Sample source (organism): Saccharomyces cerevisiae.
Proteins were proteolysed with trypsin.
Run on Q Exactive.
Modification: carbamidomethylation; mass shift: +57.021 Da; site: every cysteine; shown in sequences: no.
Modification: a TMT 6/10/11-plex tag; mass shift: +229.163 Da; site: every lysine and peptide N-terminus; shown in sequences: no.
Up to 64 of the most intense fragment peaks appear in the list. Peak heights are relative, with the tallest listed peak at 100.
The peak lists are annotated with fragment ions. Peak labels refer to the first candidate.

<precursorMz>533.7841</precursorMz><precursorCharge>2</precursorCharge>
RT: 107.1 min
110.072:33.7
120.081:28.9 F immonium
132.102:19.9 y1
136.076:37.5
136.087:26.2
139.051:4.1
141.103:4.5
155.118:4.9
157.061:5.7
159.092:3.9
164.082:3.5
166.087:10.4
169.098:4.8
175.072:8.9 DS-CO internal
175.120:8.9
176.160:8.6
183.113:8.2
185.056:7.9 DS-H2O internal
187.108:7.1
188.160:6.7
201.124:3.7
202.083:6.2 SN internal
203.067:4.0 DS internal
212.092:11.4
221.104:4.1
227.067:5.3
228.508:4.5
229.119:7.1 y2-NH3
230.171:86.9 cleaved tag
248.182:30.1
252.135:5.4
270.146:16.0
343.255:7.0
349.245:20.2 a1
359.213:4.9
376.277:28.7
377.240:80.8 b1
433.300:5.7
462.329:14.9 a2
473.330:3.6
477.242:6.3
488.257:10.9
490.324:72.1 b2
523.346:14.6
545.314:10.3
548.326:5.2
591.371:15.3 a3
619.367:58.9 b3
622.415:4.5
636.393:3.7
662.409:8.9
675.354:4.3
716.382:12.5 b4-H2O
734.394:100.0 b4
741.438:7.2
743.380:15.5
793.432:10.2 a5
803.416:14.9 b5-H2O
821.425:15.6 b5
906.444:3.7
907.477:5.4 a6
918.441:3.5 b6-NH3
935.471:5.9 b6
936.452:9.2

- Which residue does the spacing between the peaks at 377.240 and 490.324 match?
  Taking the difference yields 113.084, in agreement with leucine or isoleucine (L/I), residue mass 113.084.

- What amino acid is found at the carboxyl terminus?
  It is leucine or isoleucine (L/I).

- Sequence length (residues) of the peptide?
  Length: 7 residues.

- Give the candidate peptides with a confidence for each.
  FLEDSNL
Confidence in the match: high, 98%

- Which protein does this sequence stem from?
  Glucan 1,3-beta-glucosidase I/II (EXG1, P23776), residues 195 to 201.

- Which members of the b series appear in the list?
  b1, b2, b3, b4, b5 and b6.

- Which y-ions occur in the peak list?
  y1.